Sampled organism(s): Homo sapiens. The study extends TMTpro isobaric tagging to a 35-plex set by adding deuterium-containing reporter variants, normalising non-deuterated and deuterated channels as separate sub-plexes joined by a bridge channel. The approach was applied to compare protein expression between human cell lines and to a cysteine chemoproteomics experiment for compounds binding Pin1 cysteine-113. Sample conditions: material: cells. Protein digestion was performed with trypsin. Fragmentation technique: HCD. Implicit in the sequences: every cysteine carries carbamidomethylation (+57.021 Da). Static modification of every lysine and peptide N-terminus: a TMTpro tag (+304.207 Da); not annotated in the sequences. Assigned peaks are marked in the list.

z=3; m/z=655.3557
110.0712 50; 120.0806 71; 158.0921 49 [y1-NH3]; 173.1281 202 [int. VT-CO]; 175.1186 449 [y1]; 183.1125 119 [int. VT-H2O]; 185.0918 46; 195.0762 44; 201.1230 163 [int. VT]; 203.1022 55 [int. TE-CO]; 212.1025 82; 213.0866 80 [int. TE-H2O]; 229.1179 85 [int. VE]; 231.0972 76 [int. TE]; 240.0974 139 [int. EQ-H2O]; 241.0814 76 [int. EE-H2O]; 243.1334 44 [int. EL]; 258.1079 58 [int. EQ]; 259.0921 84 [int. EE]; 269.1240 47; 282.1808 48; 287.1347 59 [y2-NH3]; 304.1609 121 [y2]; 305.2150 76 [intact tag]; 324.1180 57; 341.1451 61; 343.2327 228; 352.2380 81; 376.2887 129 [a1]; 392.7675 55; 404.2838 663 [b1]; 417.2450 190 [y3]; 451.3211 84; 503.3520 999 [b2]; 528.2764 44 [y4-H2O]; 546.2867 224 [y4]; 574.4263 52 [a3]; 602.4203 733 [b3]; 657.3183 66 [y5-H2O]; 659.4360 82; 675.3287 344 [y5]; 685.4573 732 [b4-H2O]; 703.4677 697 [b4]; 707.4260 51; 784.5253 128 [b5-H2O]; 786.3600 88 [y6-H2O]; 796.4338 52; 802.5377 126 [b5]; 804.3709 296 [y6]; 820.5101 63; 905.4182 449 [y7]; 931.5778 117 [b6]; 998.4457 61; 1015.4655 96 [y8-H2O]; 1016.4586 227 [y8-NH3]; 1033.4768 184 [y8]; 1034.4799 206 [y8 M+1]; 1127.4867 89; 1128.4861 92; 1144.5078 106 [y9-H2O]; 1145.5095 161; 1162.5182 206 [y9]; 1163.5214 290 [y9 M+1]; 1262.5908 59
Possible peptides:
1. VVVTVEQTEEELER (prob. 0.99)
Theoretical neutral mass: 1963.0434 Da; Species: Homo sapiens; Observed mass: 1963.045 Da; Order not fixed by the main ion series: none